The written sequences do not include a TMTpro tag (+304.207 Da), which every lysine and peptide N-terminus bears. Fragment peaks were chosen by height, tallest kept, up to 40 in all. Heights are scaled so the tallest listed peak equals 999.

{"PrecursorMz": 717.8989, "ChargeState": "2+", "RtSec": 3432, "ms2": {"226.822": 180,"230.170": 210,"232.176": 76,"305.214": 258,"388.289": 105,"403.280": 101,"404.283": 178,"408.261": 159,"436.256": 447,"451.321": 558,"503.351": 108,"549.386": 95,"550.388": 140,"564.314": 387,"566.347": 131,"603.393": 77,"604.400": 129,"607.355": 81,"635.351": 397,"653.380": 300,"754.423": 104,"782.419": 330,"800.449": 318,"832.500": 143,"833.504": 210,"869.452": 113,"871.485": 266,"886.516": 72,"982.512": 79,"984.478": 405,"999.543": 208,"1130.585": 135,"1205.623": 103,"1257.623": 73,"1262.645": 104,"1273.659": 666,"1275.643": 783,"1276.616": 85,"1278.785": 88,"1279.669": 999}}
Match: MQAFSDK, confident, 99%
Mods: only the fixed ones
Calculated mass: 1433.7834 Da
Precursor mass error: -0.1 ppm
Intensity explained: 48%
Observed mass: 1433.783 Da
Residues whose order the peaks leave open: none
Ion assignments: {"y1": 451.32, "y2": 566.35, "y3": 653.38, "y4": 800.45, "y5": 871.49, "y6": 999.54, "b1": 436.26, "b2": 564.31, "b3": 635.35, "b4": 782.42, "b5": 869.45, "b6": 984.48, "y6-NH3": 982.51, "a1": 408.26, "a3": 607.36, "a4": 754.42, "tag ion": 305.21}

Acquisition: Proteins were subjected to digestion with trypsin. The peptides were measured on Orbitrap Fusion Lumos.